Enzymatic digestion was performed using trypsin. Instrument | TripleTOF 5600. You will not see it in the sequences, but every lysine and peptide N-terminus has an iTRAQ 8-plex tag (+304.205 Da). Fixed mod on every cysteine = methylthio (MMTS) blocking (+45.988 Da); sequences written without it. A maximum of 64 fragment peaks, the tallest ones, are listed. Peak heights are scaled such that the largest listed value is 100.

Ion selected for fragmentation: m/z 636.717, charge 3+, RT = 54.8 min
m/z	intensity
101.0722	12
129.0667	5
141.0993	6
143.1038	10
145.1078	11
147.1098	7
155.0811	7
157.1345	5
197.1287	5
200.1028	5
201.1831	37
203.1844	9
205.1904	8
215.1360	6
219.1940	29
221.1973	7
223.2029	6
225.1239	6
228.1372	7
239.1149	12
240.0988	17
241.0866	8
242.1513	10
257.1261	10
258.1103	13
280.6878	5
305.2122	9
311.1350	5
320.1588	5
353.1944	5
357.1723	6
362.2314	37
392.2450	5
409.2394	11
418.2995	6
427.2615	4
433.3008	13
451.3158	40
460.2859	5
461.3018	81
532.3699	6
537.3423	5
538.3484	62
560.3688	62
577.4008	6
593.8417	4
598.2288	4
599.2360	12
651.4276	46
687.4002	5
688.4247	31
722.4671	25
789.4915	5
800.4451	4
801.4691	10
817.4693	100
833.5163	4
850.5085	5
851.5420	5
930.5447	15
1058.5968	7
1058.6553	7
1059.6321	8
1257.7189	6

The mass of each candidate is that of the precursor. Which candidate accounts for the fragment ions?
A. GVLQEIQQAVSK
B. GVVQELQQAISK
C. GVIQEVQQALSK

GVVQELQQAISK, candidate B. b and y ions matched: 4 for A, 12 for B and 9 for C.

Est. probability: 0.99
Ion assignments: b5 at 817.4693, b2 at 461.3018, y2 at 538.3484, b3 at 560.3688, y3 at 651.4276, y1 at 451.3158, b1 at 362.2314, b4 at 688.4247, y4 at 722.4671, b6 at 930.5447, a2 at 433.3008, whole tag at 305.2122, b7 at 1058.5968, b9 at 1257.7189, a3 at 532.3699, int. VQE at 357.1723, int. QA at 200.1028, b5-NH3 at 800.4451